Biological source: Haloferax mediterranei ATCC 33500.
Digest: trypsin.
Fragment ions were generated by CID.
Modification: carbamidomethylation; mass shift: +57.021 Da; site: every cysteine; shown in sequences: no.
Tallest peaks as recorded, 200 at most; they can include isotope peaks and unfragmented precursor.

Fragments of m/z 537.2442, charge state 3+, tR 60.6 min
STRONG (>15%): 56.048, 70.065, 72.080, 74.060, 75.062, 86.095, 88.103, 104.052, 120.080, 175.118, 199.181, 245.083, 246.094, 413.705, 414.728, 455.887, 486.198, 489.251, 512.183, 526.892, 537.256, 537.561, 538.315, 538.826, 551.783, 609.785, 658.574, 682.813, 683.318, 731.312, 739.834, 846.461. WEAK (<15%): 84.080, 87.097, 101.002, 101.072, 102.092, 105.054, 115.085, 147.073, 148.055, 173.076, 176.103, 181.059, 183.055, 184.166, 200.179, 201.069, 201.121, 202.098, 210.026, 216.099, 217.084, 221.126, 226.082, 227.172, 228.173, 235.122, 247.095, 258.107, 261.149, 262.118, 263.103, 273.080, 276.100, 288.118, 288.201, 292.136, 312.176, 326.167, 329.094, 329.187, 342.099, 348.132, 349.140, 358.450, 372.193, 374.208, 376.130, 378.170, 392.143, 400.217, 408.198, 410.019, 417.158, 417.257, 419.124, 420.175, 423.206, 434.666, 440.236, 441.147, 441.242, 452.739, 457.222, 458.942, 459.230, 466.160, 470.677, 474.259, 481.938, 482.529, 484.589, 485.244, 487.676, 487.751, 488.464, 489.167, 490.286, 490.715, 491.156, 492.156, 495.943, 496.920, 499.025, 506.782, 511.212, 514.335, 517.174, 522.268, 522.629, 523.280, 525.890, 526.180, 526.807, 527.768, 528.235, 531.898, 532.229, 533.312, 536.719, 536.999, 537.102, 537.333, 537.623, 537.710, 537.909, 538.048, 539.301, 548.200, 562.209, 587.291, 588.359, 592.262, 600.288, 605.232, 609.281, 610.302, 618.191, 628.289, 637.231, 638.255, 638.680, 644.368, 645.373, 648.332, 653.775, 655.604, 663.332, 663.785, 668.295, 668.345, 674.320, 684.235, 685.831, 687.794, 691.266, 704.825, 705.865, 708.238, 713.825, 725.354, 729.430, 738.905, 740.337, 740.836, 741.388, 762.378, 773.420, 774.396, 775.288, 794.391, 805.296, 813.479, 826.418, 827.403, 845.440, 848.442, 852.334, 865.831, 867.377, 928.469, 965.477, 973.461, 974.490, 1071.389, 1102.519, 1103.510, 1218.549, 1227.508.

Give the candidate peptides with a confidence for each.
{"MNFDEFTGEVQHR": "99%"}

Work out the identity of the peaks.
72.080 imm. V | 74.060 imm. T | 101.072 imm. Q | 104.052 imm. M | 105.054 imm. M iso1 | 120.080 imm. F | 175.118 y1 | 246.094 b2 | 247.095 b2 iso1 | 288.118 TGE internal | 312.176 y2 | 326.167 y5-NH3++ | 376.130 b3-NH3 | 392.143 FDE internal | 413.705 y7++ | 423.206 y3-NH3 | 440.236 y3 | 491.156 b4-NH3 | 522.268 y4-NH3 | 539.301 y4 | 609.281 y10++ | 637.231 b5 | 668.345 y5 | 682.813 y11++ | 683.318 y11++ iso1 | 725.354 y6 | 731.312 y12-NH3++ | 739.834 y12++ | 740.337 y12++ iso1 | 740.836 y12++ iso2 | 826.418 y7 | 1071.389 b9 | 1102.519 y9